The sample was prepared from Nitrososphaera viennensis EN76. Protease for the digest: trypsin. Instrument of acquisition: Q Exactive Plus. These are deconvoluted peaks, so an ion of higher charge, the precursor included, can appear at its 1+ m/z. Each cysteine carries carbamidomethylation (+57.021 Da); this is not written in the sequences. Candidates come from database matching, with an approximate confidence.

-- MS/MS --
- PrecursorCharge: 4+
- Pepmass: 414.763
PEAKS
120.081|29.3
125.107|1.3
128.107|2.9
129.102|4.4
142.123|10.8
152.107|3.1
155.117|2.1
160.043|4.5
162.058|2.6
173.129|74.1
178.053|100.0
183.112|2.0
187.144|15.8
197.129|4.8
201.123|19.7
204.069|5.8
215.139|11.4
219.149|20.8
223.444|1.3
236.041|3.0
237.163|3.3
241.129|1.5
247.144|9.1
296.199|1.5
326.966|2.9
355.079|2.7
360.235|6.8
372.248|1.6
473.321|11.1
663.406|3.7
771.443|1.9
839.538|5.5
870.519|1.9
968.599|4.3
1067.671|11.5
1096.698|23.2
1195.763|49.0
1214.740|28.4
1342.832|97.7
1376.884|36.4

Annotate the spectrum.
120.08 immonium F; 129.10 y1-18; 173.13 int. TV-28; 183.11 int. TV-18; 187.14 a2; 197.13 b2-18; 201.12 int. TV; 215.14 b2; 219.15 int. VF-28; 237.16 y4^2; 247.14 int. VF; 296.20 b3-18; 360.24 y3; 473.32 y4; 663.41 y12-17^2; 839.54 y8; 1096.70 y10; 1195.76 y11; 1342.83 y12

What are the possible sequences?
1. ITVFVTRPGLVIGRK: 99%

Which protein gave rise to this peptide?
Small ribosomal subunit protein uS3 (rps3p, A0A060HGH8), residues 44 to 58.

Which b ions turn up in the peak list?
b2.

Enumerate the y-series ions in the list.
y3, y4, y8, y10, y11 and y12.

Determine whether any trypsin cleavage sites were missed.
Count: 1. Location: after R14.